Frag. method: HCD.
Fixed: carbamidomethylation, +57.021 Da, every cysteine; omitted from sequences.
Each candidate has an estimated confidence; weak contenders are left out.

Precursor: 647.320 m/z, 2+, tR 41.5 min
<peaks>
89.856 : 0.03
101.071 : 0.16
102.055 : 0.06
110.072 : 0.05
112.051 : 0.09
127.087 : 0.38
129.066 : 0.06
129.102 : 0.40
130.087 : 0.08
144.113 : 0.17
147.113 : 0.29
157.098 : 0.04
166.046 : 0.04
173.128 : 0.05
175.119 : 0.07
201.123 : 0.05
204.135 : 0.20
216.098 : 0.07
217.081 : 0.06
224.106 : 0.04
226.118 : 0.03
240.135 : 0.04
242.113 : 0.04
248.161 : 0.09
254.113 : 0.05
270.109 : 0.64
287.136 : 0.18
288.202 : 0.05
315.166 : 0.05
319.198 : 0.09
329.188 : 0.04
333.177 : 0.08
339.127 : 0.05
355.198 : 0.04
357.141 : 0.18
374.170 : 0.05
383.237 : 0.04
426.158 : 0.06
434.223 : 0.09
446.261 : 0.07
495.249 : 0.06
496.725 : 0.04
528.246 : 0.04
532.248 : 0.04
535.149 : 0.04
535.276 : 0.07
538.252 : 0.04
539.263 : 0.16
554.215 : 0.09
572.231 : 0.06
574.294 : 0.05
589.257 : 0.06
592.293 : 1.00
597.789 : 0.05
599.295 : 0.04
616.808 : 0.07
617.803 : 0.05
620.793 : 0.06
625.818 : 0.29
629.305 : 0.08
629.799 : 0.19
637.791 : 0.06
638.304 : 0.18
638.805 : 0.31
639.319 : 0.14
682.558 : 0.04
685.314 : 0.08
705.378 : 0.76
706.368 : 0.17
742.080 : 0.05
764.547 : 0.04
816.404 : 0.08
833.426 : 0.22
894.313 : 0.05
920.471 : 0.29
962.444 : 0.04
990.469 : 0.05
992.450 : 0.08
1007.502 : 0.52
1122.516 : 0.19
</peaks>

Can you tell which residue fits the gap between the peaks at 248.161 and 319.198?
The step is 71.037; alanine (A) has residue mass 71.037 and matches it.

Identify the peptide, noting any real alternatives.
1. [+43.0058]-KDSSQLGTDATK (almost certain, 98%)

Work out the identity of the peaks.
- 147.113: y1
- 248.161: y2
- 319.198: y3
- 434.223: y4
- 535.276: y5
- 592.293: y6
- 705.378: y7
- 833.426: y8
- 920.471: y9
- 1007.502: y10
- 1122.516: y11
- 287.136: b2
- 374.170: b3
- 589.257: b5
- 129.102: y1-H2O
- 130.087: y1-NH3
- 816.404: y8-NH3
- 990.469: y10-NH3
- 495.249: y10-H2O++
- 270.109: b2-NH3
- 357.141: b3-NH3
- 572.231: b5-NH3
- 685.314: b6-NH3
- 144.113: a1
- 638.304: prec-H2O++
- 638.805: prec-NH3++
- 216.098: int SQ
- 217.081: int TD
- 101.071: Q immonium

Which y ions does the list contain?
y1, y2, y3, y4, y5, y6, y7, y8, y9, y10 and y11.

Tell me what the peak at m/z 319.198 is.
Ion y3 is the peak at m/z 319.198: the last 3 residues (ATK), charge 1+.

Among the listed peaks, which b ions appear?
b2, b3 and b5.